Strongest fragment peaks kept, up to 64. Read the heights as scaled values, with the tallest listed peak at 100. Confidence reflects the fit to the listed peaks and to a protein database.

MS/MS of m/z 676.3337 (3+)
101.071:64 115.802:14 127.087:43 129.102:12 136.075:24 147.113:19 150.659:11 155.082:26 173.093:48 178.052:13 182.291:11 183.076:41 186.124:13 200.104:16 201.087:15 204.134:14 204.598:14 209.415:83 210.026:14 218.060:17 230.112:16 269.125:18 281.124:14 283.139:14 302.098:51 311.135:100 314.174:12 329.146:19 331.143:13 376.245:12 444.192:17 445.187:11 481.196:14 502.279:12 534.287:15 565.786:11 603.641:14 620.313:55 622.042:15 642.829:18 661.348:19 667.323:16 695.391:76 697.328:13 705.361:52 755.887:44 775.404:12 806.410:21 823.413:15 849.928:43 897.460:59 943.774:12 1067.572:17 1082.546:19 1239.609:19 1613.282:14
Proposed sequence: EAQSTTGIGDGIAMPHAKDK
Certainty: 99%
Theoretical neutral mass: 2025.9790 Da | Error: +0.2 ppm | Intensity explained: 52% | Bond coverage: 10 of 19 | Neutral mass: 2025.979 Da | Order taken from the database: E1-A2, G7-I8, G9-D10, G11-I12, A13-M14, P15-D19
What each peak is: 101.07 [imm Q] | 129.10 [y1-H2O] | 147.11 [y1] | 173.09 [a2] | 183.08 [b2-H2O] | 200.10 [internal AQ] | 201.09 [b2] | 311.14 [b3-H2O] | 329.15 [b3] | 534.29 [y10 2+] | 620.31 [y12 2+] | 695.39 [y6] | 705.36 [y14 2+] | 755.89 [y15 2+] | 806.41 [y16 2+] | 849.93 [y17 2+] | 897.46 [y8] | 1067.57 [y10] | 1239.61 [y12]

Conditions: Recorded for this sample: organism: Liquorilactobacillus hordei; strain: TMW 1.1822; material: whole culture cells; treatment: none (single culture); time: 10 hour; medium: water kefir medium. The digesting enzyme was trypsin. The instrument in this experiment was Q Exactive HF; ions were fragmented by HCD.